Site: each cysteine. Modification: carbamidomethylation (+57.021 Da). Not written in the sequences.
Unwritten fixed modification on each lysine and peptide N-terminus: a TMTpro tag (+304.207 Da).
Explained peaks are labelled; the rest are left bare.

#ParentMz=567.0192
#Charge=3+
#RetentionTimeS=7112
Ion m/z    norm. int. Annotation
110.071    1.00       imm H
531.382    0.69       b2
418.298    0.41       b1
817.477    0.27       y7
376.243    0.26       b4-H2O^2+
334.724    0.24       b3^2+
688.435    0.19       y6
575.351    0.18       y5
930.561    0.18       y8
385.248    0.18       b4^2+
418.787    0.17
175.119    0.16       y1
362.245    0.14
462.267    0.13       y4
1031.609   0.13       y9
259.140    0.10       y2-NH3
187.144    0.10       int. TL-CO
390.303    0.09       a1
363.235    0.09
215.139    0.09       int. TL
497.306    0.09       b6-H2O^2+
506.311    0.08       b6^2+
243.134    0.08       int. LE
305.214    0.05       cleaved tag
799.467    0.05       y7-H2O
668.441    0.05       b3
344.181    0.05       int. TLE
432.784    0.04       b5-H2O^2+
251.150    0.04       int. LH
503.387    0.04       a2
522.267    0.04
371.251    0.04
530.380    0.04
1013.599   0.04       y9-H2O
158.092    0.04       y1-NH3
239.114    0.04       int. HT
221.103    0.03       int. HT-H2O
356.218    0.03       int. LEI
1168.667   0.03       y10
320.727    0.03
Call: ILHTLEIISVTR
Chance of being right: 99%
PTMs: only the fixed ones
Theoretical neutral mass: 1698.0364 Da
Precursor error: -0.4 ppm
Explained intensity: 90%
Backbone bonds with an ion: 9 of 11
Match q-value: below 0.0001
Protein match: Obscurin (OBSCN, Q5VST9)
Position in protein: 5314-5325
Taxon: Homo sapiens
Observed mass: 1698.036 Da
Residues the ladder does not order: S9-T11

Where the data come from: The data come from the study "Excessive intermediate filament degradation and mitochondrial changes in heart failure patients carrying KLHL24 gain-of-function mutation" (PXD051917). The sample material stems from Homo sapiens. Proteolysis was carried out with trypsin. Spectra were recorded on Orbitrap Exploris 480 using HCD fragmentation.